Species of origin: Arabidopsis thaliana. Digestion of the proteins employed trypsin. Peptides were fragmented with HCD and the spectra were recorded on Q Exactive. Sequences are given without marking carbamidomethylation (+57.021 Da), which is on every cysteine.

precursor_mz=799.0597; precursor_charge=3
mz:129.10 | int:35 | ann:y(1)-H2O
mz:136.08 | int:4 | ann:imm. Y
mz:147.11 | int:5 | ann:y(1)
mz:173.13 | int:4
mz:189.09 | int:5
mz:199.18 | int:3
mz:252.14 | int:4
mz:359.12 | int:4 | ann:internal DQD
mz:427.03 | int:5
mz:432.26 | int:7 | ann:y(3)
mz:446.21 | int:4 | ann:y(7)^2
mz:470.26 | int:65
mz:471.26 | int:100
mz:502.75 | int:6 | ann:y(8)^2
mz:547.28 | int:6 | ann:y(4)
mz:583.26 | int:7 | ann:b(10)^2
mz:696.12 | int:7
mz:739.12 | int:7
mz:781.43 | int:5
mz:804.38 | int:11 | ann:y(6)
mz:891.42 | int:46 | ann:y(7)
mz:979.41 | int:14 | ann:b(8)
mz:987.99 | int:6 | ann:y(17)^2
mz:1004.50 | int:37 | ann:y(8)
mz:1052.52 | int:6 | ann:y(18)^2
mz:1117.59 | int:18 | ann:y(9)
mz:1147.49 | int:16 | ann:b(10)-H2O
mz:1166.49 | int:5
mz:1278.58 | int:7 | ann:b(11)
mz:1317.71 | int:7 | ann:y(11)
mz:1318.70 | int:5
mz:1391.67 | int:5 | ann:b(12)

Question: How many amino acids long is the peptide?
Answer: A total of 20 residues.

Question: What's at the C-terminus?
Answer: Lysine [K].

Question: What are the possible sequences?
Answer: KYEAEDQDVSLLLSEQDREK (confident)

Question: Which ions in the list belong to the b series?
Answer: b8, b10, b11 and b12.

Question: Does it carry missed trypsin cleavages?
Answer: 2 skipped, after K1 and R18.

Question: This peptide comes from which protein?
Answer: Eukaryotic translation initiation factor 3 subunit B (TIF3B1, Q9C5Z1), residues 630 to 649; it is shared, with other genes numbering 2.

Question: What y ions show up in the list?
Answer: y1, y3, y4, y6, y7, y8, y9, y11, y17 and y18.